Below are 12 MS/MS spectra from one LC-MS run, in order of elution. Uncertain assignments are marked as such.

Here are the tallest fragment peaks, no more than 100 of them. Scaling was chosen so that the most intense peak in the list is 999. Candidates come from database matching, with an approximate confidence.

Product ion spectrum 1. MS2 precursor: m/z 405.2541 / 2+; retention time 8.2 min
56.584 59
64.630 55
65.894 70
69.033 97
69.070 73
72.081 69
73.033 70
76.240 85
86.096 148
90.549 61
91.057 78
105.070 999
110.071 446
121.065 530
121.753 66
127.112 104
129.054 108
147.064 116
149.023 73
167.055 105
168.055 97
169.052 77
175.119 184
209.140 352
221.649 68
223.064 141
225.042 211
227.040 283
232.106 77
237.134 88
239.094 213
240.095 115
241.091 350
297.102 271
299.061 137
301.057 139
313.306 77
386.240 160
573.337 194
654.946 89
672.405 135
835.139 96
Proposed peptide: no reliable match

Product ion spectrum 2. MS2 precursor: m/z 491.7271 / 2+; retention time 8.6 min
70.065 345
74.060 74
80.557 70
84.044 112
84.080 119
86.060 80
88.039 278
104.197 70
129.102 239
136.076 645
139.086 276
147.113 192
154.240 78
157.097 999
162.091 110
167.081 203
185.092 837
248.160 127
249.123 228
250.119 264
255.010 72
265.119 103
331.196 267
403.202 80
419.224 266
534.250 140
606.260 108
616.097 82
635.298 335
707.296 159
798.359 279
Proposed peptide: SPTYDSANK (confident, 98%)
Chemical formula: C41H63N11O17; Calculated mass: 981.4403 Da; Precursor mass error: -0.7 ppm; Share of listed intensity explained: 65%
Annotated peaks: 147.11 = y1 +K; 419.22 = y4 +SAN; 534.25 = y5 +D; 798.36 = y7 +TY; 185.09 = b2 +SP; 129.10 = y1-H2O; 167.08 = b2-H2O; 157.10 = a2; 265.12 = int TY; 70.07 = imm(P); 74.06 = imm(T); 84.08 = imm(K-NH3); 88.04 = imm(D); 136.08 = imm(Y)

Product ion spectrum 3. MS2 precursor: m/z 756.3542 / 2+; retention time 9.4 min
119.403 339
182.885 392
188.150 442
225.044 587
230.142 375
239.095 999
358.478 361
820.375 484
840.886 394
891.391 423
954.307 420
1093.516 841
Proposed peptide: GKTEEFQSDESVR (doubtful, 30%) / none of these (leaning, 70%)
Annotated peaks: 820.38 = b7

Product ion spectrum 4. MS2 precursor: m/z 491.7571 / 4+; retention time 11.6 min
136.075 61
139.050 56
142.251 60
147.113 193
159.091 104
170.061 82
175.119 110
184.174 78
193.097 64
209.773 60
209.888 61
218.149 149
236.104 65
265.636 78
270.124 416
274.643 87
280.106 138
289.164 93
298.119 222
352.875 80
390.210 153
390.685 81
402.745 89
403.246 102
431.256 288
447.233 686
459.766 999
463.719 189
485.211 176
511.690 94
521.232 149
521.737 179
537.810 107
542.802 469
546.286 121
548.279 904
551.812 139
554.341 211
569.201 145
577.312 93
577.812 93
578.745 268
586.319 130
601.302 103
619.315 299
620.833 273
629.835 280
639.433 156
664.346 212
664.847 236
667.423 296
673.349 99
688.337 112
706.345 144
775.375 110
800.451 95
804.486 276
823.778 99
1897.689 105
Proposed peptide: no reliable match

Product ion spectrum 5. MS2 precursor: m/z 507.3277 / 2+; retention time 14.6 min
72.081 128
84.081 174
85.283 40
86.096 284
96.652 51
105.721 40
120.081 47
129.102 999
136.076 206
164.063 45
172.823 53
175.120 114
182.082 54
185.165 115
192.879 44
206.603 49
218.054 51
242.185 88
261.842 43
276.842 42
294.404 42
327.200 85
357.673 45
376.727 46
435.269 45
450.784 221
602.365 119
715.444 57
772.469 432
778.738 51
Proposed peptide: not identified

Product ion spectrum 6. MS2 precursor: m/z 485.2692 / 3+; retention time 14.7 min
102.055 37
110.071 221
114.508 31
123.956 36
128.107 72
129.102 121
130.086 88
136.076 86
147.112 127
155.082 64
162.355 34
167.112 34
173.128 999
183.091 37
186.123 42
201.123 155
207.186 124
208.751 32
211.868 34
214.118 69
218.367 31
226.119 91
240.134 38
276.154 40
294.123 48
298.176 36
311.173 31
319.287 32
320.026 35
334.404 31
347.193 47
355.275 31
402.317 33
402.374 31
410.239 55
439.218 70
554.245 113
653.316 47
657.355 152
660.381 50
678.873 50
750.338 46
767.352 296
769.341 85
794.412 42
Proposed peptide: unknown

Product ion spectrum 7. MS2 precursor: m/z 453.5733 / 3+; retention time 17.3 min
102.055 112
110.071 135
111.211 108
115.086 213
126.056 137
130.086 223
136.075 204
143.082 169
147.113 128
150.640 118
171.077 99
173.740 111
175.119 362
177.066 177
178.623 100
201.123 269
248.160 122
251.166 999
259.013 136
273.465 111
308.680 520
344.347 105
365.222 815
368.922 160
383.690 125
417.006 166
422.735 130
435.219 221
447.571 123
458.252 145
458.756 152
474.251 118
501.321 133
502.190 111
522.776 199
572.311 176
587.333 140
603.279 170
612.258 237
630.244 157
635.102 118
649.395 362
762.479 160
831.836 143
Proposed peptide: not identified

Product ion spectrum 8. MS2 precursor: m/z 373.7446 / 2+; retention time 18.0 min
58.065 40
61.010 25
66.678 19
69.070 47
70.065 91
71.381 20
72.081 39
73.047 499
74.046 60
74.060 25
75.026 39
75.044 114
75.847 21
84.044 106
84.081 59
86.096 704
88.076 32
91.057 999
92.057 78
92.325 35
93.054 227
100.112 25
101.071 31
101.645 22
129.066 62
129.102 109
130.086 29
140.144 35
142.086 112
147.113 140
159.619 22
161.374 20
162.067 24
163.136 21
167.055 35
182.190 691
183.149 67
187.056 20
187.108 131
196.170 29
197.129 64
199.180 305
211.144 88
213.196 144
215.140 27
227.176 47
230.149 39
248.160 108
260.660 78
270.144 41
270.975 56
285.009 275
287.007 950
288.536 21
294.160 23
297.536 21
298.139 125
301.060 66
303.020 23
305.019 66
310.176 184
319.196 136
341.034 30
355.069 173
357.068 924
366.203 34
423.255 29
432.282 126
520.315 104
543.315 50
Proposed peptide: none found

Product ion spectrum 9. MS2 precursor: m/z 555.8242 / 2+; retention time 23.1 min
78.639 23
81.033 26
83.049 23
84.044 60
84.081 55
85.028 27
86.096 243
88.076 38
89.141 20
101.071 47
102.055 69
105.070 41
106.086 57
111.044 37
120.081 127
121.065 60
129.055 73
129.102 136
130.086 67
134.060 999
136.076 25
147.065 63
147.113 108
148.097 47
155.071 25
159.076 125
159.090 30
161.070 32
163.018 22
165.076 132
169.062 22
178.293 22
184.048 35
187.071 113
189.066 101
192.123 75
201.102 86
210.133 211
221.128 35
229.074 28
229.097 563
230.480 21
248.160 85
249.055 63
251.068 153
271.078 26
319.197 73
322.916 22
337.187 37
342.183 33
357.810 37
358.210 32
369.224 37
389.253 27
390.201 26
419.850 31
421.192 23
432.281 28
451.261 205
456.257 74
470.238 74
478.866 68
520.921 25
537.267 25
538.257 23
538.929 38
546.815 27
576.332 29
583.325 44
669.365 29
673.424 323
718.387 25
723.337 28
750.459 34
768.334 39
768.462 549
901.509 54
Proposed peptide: unidentified

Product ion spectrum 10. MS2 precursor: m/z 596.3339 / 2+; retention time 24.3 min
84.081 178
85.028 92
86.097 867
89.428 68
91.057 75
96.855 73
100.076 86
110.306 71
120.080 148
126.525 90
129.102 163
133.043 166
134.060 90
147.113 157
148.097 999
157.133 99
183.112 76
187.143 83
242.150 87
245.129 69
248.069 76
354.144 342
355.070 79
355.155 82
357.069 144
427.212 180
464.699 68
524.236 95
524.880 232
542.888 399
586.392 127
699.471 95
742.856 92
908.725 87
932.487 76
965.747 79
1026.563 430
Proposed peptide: no peptide assigned

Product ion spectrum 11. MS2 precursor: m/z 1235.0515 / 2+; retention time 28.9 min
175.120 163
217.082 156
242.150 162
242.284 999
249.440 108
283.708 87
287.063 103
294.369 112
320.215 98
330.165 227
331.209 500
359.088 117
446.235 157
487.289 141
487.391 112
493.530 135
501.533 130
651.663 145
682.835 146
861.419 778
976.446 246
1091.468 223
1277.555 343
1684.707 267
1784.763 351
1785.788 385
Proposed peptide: SELQGGITGGEYWDDGPNFDGVR (fairly confident, 90%)
Chemical formula: C107H153N29O39; Calculated mass: 2468.0880 Da; Precursor mass error: +0.2 ppm; Share of listed intensity explained: 52%
Annotated peaks: 175.12 = y1 +R; 331.21 = y3 +GV; 446.24 = y4 +D; 861.42 = y8; 976.45 = y9 +D; 1091.47 = y10 +D; 1277.56 = y11 +W; 1784.76 = y16; 217.08 = b2 +SE; 330.17 = b3 +L; 242.15 = int LQ

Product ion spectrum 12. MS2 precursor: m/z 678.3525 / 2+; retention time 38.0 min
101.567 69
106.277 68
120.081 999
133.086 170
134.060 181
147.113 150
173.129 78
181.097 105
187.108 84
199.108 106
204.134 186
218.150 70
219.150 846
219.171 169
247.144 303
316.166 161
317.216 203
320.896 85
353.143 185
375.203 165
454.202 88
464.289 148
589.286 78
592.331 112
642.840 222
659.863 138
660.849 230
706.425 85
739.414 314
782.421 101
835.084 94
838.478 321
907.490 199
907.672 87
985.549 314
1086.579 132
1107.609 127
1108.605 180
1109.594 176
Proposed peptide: QIEM[Oxidation]FNIFLGK (leaning, 75%) / none of these (doubtful, 25%)
Annotated peaks: 147.11 = y1 +K; 204.13 = y2 +G; 317.22 = y3 +L; 464.29 = y4 +F; 838.48 = y7 +FNI; 187.11 = y2-NH3; 375.20 = int FNI; 120.08 = imm(F)

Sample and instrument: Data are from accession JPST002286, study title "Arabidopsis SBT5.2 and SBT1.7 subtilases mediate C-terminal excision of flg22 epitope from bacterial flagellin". Apoplastic fluid or o-chlorophenol-extracted culture medium proteins (or gel pieces) reduced with TCEP, alkylated, Lys-C/trypsin digested, C18 desalted; flagellin digests extracted without trypsin. Nano-LC C18, Q Exactive DDA, HCD top10. Recorded for this sample: organism: Arabidopsis thaliana; strain: Columbia; material: native 2D gel piece of submerged culture medium; genotype: wild type; medium: B5 liquid medium with 1% sucrose; extract: in-gel Lys-C/trypsin digest. Digestion of the proteins employed trypsin. Mass spectrometer: Q Exactive. Fragmentation method: HCD.